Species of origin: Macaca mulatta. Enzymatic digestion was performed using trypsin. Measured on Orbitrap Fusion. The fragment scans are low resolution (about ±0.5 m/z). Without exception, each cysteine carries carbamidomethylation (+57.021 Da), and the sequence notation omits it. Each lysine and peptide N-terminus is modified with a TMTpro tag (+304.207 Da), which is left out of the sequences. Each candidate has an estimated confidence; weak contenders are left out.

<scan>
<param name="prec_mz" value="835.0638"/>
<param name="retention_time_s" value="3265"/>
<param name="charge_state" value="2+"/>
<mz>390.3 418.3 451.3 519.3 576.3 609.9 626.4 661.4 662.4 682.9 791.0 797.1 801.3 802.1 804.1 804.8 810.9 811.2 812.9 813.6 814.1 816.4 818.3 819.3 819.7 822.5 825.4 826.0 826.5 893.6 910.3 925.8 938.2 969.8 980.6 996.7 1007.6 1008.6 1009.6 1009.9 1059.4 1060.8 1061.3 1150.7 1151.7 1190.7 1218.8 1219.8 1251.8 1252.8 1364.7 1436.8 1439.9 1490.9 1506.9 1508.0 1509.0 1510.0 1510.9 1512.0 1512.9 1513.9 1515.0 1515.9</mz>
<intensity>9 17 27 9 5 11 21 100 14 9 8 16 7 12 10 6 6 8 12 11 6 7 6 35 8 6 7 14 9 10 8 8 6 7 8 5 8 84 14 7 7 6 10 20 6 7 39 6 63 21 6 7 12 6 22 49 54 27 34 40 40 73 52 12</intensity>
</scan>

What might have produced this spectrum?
{"ITGKPIK": "fairly high"}

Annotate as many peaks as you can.
451.3 [y1], 661.4 [y3], 1150.7 [y5], 1251.8 [y6], 626.4 [y6++], 418.3 [b1], 519.3 [b2], 576.3 [b3], 1008.6 [b4], 1218.8 [b6], 609.9 [b6++], 390.3 [a1], 980.6 [a4], 1190.7 [a6], 826.0 [precursor-H2O++], 662.4 [y3 isotope], 1009.6 [b4 isotope], 1151.7 [y5 isotope], 1219.8 [b6 isotope], 1252.8 [y6 isotope]